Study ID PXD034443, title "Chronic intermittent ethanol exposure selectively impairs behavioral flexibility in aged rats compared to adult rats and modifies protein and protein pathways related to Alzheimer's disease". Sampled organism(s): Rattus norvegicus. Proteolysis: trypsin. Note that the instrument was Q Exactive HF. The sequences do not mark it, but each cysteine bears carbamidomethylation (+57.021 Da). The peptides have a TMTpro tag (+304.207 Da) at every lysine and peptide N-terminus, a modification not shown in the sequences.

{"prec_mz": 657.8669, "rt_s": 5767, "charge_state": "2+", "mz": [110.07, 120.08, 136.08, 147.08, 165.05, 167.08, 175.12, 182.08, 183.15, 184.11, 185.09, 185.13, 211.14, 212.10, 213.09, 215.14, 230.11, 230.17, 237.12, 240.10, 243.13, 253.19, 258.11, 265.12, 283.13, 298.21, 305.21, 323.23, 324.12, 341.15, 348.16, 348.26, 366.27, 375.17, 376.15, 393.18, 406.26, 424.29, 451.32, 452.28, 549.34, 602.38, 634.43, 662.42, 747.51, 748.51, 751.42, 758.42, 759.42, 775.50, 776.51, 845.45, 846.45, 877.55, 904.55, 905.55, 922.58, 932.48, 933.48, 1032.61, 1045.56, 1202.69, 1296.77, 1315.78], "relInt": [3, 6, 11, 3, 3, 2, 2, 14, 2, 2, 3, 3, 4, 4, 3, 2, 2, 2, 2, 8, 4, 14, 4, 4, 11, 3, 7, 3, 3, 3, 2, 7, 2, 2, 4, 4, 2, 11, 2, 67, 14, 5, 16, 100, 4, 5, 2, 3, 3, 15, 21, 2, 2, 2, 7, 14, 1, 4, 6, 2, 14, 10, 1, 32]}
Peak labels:
ion	m/z
y1 +Y	182.08
y2 +T	283.13
b1 +F	452.28
b2 +P	549.34
b3 +L	662.42
b4 +I	775.50
b5 +E	904.55
b6 +Q	1032.61
y2-H2O	265.12
y3-H2O	393.18
y7-H2O	845.45
a1	424.29
a3	634.43
a4	747.51
int. PL-CO	183.15
int. PL	211.14
int. QT-H2O	212.10
int. IE-CO	215.14
int. QT	230.11
int. EQ-H2O	240.10
int. IE	243.13
int. EQ	258.11
immonium F	120.08
immonium Y	136.08
intact tag	305.21
Sequences that fit:
1. FPLIEQTY (confidence 99%)
Calculated monoisotopic mass: 1313.7192 Da; Order not shown by the fragments: none